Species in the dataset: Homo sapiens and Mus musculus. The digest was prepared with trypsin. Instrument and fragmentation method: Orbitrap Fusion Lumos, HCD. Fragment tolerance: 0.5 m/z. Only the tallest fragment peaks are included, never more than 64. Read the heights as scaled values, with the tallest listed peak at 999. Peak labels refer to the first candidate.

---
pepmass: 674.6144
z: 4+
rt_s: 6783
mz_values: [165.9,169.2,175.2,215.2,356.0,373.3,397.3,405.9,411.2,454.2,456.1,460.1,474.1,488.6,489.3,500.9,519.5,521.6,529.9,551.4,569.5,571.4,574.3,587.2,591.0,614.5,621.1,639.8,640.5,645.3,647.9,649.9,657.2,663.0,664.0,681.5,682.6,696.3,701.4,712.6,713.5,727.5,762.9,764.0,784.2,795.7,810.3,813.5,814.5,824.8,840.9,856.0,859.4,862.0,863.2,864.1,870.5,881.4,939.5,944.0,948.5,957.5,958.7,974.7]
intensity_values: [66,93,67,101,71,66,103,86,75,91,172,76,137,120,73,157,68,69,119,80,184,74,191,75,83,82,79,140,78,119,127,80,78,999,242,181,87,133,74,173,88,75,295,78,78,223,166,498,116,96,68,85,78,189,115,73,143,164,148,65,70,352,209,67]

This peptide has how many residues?
23 residues.

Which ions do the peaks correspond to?
  175.2 y1
  727.5 y6
  784.2 y7
  881.4 y8
  663.0 y11++
  712.6 y12++
  762.9 y13++
  813.5 y14++
  810.3 b7
  405.9 b7++
  957.5 b8
  645.3 b6-H2O
  958.7 b8 13C

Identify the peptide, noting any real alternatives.
HPVDTLFFLTTVWTRPGPEVLNR (near certain)

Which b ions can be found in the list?
b7 and b8.

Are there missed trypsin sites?
No missed cleavages.

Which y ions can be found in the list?
y1, y6, y7, y8, y11, y12, y13 and y14.

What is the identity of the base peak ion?
What appears at m/z 663.0 is y11++, namely the last 11 residues (WTRPGPEVLNR), charge 2+.